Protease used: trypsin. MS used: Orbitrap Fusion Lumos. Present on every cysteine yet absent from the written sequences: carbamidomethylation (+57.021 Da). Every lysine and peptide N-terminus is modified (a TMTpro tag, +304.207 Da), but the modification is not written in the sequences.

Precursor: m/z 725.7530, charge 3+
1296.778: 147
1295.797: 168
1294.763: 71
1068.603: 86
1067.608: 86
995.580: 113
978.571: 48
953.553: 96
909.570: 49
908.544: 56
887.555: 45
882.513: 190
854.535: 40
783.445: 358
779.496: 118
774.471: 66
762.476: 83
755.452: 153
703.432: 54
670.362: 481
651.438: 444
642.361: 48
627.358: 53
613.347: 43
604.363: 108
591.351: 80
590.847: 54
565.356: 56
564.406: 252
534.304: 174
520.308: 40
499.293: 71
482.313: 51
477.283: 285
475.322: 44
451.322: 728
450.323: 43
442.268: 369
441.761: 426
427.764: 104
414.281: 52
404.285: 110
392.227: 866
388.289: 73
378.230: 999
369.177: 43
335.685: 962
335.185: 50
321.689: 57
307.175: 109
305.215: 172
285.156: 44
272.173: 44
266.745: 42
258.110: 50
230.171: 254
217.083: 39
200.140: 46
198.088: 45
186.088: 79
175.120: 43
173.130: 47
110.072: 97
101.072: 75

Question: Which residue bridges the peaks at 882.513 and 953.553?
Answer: The difference is 71.040, which corresponds to alanine (A), residue mass 71.037.

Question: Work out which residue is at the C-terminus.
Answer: Lysine, written K.

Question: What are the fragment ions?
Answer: 451.32 y1; 564.41 y2; 651.44 y3; 779.50 y4; 908.54 y5; 995.58 y6; 442.27 b1; 499.29 b2; 613.35 b4; 307.18 b4 2+; 670.36 b5; 335.69 b5 2+; 783.45 b6; 392.23 b6 2+; 882.51 b7; 441.76 b7 2+; 953.55 b8; 477.28 b8 2+; 1067.61 b9; 534.30 b9 2+; 590.85 b10 2+; 762.48 y4-NH3; 414.28 a1; 755.45 a6; 186.09 int AN; 217.08 int SE; 258.11 int EQ; 285.16 int VAN; 101.07 Q immonium; 110.07 H immonium; 305.22 intact tag; 1068.60 b9 isotope

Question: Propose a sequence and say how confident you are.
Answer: HGGGGIVANLSEQSLK
Assignment confidence: confident

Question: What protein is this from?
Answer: Protein phosphatase 1 regulatory subunit 7 (Ppp1r7, Q3UM45), residues 35 to 50.

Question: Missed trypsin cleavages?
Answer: It has none.